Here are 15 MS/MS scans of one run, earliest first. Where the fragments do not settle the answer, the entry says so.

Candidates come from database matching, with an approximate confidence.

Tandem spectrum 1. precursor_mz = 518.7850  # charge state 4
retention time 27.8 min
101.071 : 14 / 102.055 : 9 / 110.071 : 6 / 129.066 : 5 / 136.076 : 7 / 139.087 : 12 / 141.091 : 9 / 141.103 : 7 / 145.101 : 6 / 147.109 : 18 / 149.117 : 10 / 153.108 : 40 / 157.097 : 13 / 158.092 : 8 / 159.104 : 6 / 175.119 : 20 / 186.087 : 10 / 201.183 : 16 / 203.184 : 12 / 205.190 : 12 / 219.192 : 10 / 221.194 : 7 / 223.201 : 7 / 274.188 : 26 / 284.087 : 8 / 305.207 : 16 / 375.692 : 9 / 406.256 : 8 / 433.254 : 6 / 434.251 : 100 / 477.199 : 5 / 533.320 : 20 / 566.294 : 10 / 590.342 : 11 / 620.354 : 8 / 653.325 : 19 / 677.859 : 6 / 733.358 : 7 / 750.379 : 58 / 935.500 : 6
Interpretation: (+304.21)-EVGQDGK(+304.21)PSYEVR, 99%
Calculated monoisotopic mass: 2071.1159 Da
Error: -2.4 ppm
Species: Capra hircus
Peak assignments: 101.071 (Imm-Q) | 102.055 (Imm-E) | 136.076 (Imm-Y) | 157.097 (int VG) | 158.092 (y1-NH3) | 175.119 (y1) | 186.087 (int GQ) | 274.188 (y2) | 375.692 (y6++) | 406.256 (a1) | 434.251 (b1) | 477.199 (int PSYE) | 533.320 (b2) | 566.294 (y4) | 590.342 (b3) | 620.354 (y8++) | 653.325 (y5) | 677.859 (y9++) | 733.358 (y6-NH3) | 750.379 (y6)

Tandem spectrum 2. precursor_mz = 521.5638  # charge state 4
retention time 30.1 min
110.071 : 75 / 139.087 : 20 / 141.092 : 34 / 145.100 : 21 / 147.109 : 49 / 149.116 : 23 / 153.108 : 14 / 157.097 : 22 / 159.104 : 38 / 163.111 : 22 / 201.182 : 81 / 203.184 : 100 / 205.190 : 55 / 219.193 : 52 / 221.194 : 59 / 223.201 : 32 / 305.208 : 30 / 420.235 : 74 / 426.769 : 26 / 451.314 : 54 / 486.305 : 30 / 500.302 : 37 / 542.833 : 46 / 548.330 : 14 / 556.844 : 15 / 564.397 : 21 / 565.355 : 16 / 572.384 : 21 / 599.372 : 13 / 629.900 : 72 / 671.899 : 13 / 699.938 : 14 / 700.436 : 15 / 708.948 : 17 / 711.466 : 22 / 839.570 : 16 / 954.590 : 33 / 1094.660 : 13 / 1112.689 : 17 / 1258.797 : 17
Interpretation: (+304.21)-K(+304.21)FAELHSPNK(+304.21), 90%
Calculated monoisotopic mass: 2082.2354 Da
Error: -4.5 ppm
Species: Capra hircus
Peak assignments: 110.071 (Imm-H) | 305.208 (intact tag) | 451.314 (y1) | 500.302 (y6++) | 542.833 (b4++) | 548.330 (y2-NH3) | 565.355 (y2) | 599.372 (b5++)

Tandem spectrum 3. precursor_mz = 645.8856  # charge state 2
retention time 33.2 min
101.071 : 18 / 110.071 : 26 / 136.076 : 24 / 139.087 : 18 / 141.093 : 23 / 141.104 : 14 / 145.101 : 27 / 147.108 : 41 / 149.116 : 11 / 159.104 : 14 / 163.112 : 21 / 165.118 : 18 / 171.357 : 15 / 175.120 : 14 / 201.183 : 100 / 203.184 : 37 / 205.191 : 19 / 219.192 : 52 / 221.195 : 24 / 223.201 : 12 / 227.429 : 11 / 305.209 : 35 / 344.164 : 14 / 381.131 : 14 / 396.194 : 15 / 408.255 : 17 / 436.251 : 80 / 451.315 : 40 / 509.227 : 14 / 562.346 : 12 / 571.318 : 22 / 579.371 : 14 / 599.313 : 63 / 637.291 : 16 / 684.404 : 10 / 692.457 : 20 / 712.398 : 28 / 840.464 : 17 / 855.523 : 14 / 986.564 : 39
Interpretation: (+42.01)-ERASLIQK(+304.21), 90%
Calculated monoisotopic mass: 1289.7610 Da
Error: -3.4 ppm
Peak assignments: 101.071 (Imm-Q) | 305.209 (intact tag) | 451.315 (y1) | 562.346 (y2-NH3) | 571.318 (a5) | 579.371 (y2) | 599.313 (b5) | 684.404 (a6) | 692.457 (y3) | 712.398 (b6) | 840.464 (b7)

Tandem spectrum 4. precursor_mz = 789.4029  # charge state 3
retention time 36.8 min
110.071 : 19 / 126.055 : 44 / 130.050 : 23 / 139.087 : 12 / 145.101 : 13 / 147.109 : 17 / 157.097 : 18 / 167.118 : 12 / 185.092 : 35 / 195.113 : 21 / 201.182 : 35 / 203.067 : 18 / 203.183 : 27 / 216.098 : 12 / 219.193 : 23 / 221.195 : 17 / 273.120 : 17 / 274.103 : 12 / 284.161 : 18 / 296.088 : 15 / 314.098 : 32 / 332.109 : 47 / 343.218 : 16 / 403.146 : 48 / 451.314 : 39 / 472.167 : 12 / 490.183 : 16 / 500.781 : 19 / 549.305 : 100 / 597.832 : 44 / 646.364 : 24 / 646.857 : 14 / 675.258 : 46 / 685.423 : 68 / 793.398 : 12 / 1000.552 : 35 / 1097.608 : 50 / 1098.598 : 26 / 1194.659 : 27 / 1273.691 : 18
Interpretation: (+42.01)-SSDASQGVVTTPPPPSMPHK(+304.21), 99%
Calculated monoisotopic mass: 2365.1891 Da
Error: -0.9 ppm
Species: Capra hircus
Peak assignments: 110.071 (Imm-H) | 130.050 (b1) | 157.097 (int GV) | 167.118 (int PP-CO) | 185.092 (int PS) | 195.113 (int PP) | 203.067 (int SD) | 216.098 (int SQ) | 273.120 (int SQG) | 274.103 (int SDA) | 314.098 (b3-H2O) | 332.109 (b3) | 343.218 (y3++) | 403.146 (b4) | 451.314 (y1) | 472.167 (b5-H2O) | 490.183 (b5) | 500.781 (y6++) | 549.305 (y7++) | 597.832 (y8++) | 646.364 (y9++) | 675.258 (b7) | 685.423 (y3) | 1000.552 (y6) | 1097.608 (y7) | 1194.659 (y8) | 1273.691 (y9-H2O)

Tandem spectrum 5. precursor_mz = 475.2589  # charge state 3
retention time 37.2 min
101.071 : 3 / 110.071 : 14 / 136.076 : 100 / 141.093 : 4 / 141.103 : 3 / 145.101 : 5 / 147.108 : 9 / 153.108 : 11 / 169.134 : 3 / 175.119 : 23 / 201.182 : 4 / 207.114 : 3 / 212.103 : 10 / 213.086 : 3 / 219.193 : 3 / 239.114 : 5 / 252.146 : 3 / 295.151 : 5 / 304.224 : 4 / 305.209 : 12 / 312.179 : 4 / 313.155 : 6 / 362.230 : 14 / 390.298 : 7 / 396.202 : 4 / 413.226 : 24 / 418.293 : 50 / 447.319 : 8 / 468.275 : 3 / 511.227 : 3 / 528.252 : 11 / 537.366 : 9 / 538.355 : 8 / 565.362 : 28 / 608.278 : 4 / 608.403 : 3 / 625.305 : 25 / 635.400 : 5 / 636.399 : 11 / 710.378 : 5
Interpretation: (+304.21)-LFAYPDTHR, 99%
Calculated monoisotopic mass: 1422.7563 Da
Error: -1.0 ppm
Peak assignments: 110.071 (Imm-H) | 136.076 (Imm-Y) | 175.119 (y1) | 207.114 (y3++) | 213.086 (int PD) | 239.114 (int TH) | 295.151 (y2-NH3) | 312.179 (y2) | 313.155 (y5++) | 390.298 (a1) | 396.202 (y3-NH3) | 413.226 (y3) | 418.293 (b1) | 511.227 (y4-NH3) | 528.252 (y4) | 537.366 (a2) | 565.362 (b2) | 608.278 (y5-NH3) | 608.403 (a3) | 625.305 (y5) | 636.399 (b3)

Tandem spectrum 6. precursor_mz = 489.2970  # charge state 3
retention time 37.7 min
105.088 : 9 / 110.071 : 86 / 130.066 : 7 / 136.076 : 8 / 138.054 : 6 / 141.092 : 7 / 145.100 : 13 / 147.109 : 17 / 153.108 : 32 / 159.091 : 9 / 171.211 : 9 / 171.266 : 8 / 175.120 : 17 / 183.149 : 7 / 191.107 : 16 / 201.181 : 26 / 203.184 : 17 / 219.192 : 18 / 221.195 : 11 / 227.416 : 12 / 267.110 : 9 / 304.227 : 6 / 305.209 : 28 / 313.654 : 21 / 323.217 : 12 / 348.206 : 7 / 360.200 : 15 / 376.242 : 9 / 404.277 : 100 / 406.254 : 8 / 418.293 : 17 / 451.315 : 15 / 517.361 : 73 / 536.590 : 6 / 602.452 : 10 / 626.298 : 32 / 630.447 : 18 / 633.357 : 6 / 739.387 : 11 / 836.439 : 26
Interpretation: (+304.21)-VLIPIHEANR, 99%
Calculated monoisotopic mass: 1464.8720 Da
Error: -1.9 ppm
Peak assignments: 110.071 (Imm-H) | 175.120 (y1) | 267.110 (int HE) | 313.654 (y5++) | 348.206 (int PIH) | 360.200 (y3) | 404.277 (b1) | 517.361 (b2) | 602.452 (a3) | 626.298 (y5) | 630.447 (b3) | 739.387 (y6) | 836.439 (y7)

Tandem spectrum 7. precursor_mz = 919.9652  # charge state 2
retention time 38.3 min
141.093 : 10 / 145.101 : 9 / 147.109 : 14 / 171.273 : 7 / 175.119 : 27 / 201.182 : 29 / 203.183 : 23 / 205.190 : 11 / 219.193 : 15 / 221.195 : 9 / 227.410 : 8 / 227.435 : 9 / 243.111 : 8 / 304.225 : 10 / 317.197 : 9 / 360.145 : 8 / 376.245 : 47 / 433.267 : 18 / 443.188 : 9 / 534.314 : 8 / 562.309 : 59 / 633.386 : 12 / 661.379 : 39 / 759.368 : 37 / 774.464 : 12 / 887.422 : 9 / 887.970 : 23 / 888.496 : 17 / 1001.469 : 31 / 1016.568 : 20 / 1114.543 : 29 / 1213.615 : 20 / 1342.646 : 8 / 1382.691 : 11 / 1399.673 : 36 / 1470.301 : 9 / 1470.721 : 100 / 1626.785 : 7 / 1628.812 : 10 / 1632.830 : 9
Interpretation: (+304.21)-AGEVINQPM(+15.99)MMAAR, 40% / (+304.21)-AGEVINQPMMM(+15.99)AAR, 35% / (+304.21)-AGEVINQPMM(+15.99)MAAR, 25%
The doubt is over which residue is modified.
Peak assignments, taking the likeliest candidate: 175.119 (y1) | 317.197 (y3) | 376.245 (b1) | 433.267 (b2) | 534.314 (a3) | 562.309 (b3) | 633.386 (a4) | 661.379 (b4) | 774.464 (b5) | 887.422 (y8-CH4SO) | 888.496 (b6) | 1016.568 (b7) | 1114.543 (y10-CH4SO) | 1213.615 (y11-CH4SO) | 1342.646 (y12-CH4SO) | 1399.673 (y13-CH4SO)

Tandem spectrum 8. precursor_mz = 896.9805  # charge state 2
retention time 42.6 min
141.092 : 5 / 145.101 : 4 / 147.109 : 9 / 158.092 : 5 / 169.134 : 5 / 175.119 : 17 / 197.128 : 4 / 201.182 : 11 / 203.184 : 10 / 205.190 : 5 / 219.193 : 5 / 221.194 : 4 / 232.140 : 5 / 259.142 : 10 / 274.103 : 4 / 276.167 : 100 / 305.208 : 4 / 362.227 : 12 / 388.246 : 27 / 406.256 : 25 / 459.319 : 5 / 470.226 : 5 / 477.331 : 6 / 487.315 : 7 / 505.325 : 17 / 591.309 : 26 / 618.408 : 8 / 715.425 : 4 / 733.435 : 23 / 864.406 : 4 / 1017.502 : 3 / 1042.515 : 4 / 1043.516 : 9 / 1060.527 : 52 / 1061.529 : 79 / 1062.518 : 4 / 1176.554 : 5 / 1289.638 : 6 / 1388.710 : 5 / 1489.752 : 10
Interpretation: (+304.21)-TVLDPVTGDLSDTR, 99%
Calculated monoisotopic mass: 1791.9521 Da
Error: -3.2 ppm
Peak assignments: 158.092 (y1-NH3) | 169.134 (int PV-CO) | 175.119 (y1) | 197.128 (int PV) | 259.142 (y2-NH3) | 274.103 (int TGD) | 276.167 (y2) | 406.256 (b1) | 470.226 (int PVTGD) | 477.331 (a2) | 487.315 (b2-H2O) | 505.325 (b2) | 591.309 (y5) | 618.408 (b3) | 715.425 (b4-H2O) | 733.435 (b4) | 864.406 (y8) | 1042.515 (y10-H2O) | 1060.527 (y10)

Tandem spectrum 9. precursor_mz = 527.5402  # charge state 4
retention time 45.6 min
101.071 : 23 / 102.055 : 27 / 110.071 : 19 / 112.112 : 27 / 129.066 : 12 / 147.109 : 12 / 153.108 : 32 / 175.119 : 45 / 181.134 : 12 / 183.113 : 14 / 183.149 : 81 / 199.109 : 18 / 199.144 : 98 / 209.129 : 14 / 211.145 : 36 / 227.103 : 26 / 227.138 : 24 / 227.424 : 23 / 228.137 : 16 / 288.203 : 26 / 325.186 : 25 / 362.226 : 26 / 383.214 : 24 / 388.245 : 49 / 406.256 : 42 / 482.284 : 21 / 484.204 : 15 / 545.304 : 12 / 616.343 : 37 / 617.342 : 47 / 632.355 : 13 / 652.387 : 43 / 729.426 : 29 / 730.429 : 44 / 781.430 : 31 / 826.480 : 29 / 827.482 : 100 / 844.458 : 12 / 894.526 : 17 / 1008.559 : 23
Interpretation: (+304.21)-TPEEQPLNLEGLVAHR, 99%
Calculated monoisotopic mass: 2106.1376 Da
Error: -2.8 ppm
Peak assignments: 101.071 (Imm-Q) | 102.055 (Imm-E) | 110.071 (Imm-H) | 175.119 (y1) | 325.186 (int PLN) | 383.214 (y3) | 406.256 (b1) | 482.284 (y4) | 484.204 (int PEEQ) | 632.355 (b3) | 652.387 (y6) | 781.430 (y7) | 1008.559 (y9)

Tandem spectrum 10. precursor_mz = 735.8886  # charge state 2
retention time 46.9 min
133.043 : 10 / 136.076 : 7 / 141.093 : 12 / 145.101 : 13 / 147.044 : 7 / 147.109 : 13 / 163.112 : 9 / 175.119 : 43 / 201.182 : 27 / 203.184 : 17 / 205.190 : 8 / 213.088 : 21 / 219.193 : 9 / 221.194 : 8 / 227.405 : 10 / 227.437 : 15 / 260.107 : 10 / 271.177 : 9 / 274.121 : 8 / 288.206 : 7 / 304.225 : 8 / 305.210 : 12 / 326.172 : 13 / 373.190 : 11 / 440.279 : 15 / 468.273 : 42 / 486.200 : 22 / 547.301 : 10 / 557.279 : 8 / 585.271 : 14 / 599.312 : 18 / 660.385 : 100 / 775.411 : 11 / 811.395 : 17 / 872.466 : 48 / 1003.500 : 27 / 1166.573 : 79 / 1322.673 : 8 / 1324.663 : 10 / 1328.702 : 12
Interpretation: (+304.21)-YMPDIC(+57.02)VIR, 99%
Calculated monoisotopic mass: 1469.7677 Da
Error: -3.5 ppm
Peak assignments: 133.043 (Imm-C(cam)) | 136.076 (Imm-Y) | 175.119 (y1) | 213.088 (int PD) | 260.107 (int C(+57.02)V) | 271.177 (y2-NH3) | 274.121 (int IC(+57.02)) | 288.206 (y2) | 305.210 (intact tag) | 326.172 (int PDI) | 373.190 (int IC(+57.02)V) | 440.279 (a1) | 468.273 (b1) | 486.200 (int PDIC(+57.02)) | 547.301 (y4) | 585.271 (int PDIC(+57.02)V) | 599.312 (b2) | 660.385 (y5) | 775.411 (y6) | 811.395 (b4) | 872.466 (y7) | 1003.500 (y8)

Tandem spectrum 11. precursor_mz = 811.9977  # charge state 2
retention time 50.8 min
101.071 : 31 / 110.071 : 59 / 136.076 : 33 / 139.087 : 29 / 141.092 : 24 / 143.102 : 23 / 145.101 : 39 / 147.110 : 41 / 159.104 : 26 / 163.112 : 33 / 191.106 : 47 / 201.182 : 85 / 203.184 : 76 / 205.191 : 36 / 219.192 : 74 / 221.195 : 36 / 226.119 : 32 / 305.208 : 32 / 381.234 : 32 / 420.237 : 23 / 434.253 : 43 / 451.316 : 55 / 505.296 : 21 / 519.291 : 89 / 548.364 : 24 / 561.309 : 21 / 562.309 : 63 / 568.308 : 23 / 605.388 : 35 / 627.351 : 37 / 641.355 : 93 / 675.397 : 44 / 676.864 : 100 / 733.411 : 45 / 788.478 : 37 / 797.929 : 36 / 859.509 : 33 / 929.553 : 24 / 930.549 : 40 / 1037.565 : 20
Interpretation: (+304.21)-EQILAALEK(+304.21), 99%
Calculated monoisotopic mass: 1621.9864 Da
Error: -3.4 ppm
Peak assignments: 101.071 (Imm-Q) | 305.208 (intact tag) | 434.253 (b1) | 451.316 (y1) | 562.309 (b2) | 675.397 (b3) | 788.478 (b4) | 859.509 (b5) | 930.549 (b6)

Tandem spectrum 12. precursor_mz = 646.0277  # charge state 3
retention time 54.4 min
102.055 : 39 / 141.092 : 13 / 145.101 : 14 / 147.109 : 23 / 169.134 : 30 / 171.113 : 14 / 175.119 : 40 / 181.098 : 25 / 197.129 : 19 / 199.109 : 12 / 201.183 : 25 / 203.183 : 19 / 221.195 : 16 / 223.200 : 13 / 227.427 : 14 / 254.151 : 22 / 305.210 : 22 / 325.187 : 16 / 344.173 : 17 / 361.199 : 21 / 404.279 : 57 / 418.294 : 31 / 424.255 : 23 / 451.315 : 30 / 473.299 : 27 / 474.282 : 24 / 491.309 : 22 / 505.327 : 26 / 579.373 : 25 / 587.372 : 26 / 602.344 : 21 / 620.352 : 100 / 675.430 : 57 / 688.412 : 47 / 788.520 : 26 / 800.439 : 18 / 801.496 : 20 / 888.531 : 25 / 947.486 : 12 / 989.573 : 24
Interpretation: (+304.21)-VSEPTETSLTLLWR, 99%
Calculated monoisotopic mass: 1935.0620 Da
Error: -0.4 ppm
Peak assignments: 102.055 (Imm-E) | 175.119 (y1) | 305.210 (intact tag) | 344.173 (y2-NH3) | 361.199 (y2) | 404.279 (b1) | 473.299 (b2-H2O) | 474.282 (y3) | 491.309 (b2) | 587.372 (y4) | 602.344 (b3-H2O) | 620.352 (b3) | 688.412 (y5) | 800.439 (b5-H2O) | 801.496 (y6) | 888.531 (y7) | 947.486 (b6) | 989.573 (y8)

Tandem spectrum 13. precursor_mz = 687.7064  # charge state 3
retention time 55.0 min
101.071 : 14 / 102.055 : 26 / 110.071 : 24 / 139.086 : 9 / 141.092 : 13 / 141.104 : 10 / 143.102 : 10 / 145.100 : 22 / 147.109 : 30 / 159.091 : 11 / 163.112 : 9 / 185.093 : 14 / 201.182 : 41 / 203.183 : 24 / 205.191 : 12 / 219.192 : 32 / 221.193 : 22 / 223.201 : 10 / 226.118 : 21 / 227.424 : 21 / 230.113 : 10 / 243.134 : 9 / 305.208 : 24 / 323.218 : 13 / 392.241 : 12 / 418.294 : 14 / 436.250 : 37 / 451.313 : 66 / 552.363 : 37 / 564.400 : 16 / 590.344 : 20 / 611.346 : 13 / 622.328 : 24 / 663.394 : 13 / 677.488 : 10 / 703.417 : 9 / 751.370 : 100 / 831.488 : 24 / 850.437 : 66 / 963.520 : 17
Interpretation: (+304.21)-MWEVLESTTQTK(+304.21), 99%
Calculated monoisotopic mass: 2060.1074 Da
Error: -4.8 ppm
Species: Capra hircus
Peak assignments: 101.071 (Imm-Q) | 102.055 (Imm-E) | 159.091 (Imm-W) | 230.113 (int TQ) | 243.134 (int LE) | 305.208 (intact tag) | 436.250 (b1) | 451.313 (y1) | 552.363 (y2) | 622.328 (b2) | 663.394 (y3-NH3) | 751.370 (b3) | 850.437 (b4) | 963.520 (b5)

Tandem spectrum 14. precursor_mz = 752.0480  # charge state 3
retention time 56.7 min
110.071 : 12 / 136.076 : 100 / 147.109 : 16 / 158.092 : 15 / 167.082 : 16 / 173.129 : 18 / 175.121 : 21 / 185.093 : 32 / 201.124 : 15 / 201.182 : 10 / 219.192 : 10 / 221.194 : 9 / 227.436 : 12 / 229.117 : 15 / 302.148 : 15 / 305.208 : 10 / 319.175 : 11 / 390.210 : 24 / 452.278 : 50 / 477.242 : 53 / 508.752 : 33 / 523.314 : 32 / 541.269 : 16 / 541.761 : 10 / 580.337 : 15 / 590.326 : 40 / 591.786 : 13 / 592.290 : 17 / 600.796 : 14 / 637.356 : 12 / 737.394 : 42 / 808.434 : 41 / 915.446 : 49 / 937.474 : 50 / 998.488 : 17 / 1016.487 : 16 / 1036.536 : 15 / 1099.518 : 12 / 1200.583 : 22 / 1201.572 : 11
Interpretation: (+304.21)-FAGGDYTTTVEAFISASGR, 99%
Calculated monoisotopic mass: 2253.1220 Da
Error: +0.1 ppm
Species: Capra hircus
Peak assignments: 136.076 (Imm-Y) | 158.092 (y1-NH3) | 173.129 (int TV-CO) | 175.121 (y1) | 201.124 (int TV) | 229.117 (int VE) | 302.148 (y3-NH3) | 319.175 (y3) | 390.210 (y4) | 452.278 (b1) | 477.242 (y5) | 523.314 (b2) | 580.337 (b3) | 590.326 (y6) | 637.356 (b4) | 737.394 (y7) | 808.434 (y8) | 915.446 (b6) | 937.474 (y9) | 998.488 (b7-H2O) | 1016.487 (b7) | 1036.536 (y10) | 1099.518 (b8-H2O) | 1200.583 (b9-H2O)

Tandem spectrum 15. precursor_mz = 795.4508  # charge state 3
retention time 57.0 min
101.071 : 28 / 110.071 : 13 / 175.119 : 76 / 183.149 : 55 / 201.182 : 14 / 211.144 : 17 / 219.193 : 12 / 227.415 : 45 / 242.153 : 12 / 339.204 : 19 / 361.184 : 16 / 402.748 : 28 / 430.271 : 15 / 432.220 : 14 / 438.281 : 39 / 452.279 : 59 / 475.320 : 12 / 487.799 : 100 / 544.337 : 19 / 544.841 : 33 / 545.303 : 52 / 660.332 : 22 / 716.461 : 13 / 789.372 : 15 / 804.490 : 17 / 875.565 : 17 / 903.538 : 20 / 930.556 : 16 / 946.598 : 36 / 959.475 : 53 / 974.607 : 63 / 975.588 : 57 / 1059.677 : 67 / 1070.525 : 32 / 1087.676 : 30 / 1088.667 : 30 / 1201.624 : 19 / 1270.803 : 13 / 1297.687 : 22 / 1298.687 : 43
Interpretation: (+304.21)-RLETVALPLQGLEDLAADR, 99%
Calculated monoisotopic mass: 2383.3378 Da
Error: -3.0 ppm
Peak assignments: 101.071 (Imm-Q) | 175.119 (y1) | 183.149 (int LP-CO) | 211.144 (int LP) | 339.204 (int PLQ) | 361.184 (y3) | 402.748 (b4++) | 432.220 (y4) | 452.279 (b5++) | 487.799 (b6++) | 544.337 (b7++) | 545.303 (y5) | 660.332 (y6) | 789.372 (y7) | 804.490 (b4) | 946.598 (a6) | 959.475 (y9) | 974.607 (b6) | 1059.677 (a7) | 1070.525 (y10-NH3) | 1087.676 (b7) | 1297.687 (y12)

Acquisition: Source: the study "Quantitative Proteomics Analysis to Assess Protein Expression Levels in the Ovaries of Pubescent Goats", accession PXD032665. The sample under study is from Capra hircus. Experimental condition: strain: Anhui white goat; material: ovary; itraq mix: prepubertal and pubertal ovaries. Enzymatic digestion was performed using trypsin. The data come from Q Exactive HF.